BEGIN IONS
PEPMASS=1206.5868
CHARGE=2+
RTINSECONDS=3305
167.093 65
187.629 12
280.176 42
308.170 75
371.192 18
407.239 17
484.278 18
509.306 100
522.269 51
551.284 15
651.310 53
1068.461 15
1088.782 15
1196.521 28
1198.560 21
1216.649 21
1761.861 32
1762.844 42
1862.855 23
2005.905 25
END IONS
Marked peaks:
y4 551.284
y8 1068.461
y9 1196.521
y14 1761.861
y16 2005.905
b2 308.170
b3 407.239
b4 522.269
b5 651.310
b10 1216.649
a1 167.093
a2 280.176
Proposed sequence: [Carbamidomethyl]-HLVDEPQNLIKQNC[Carbamidomethyl]DQFEK
Posterior probability: 0.30
Alternative assignments: H[Carbamidomethyl]LVDEPQNLIKQNC[Carbamidomethyl]DQFEK - 0.05
Neutral mass: 2411.159 Da

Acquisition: Sample source (organism): Mus musculus. Forebrain lysate co-immunoprecipitated with Ythdf2 antibody or IgG on Protein A/G Dynabeads; SDS-PAGE, in-gel reduction, alkylation and trypsin/Lys-C digestion; C18 cleanup; nanoLC (PepMap C18, 50 cm) on a Q Exactive Plus. Conditions of this sample: strain: C57BL/6; material: forebrain; time: postnatal day 0; genotype: wild type; treatment: Ythdf2 antibody pull-down; extract: co-immunoprecipitation, in-gel digest. The protein sample was treated with trypsin for digestion. How were the spectra acquired? On Q Exactive Plus, using HCD.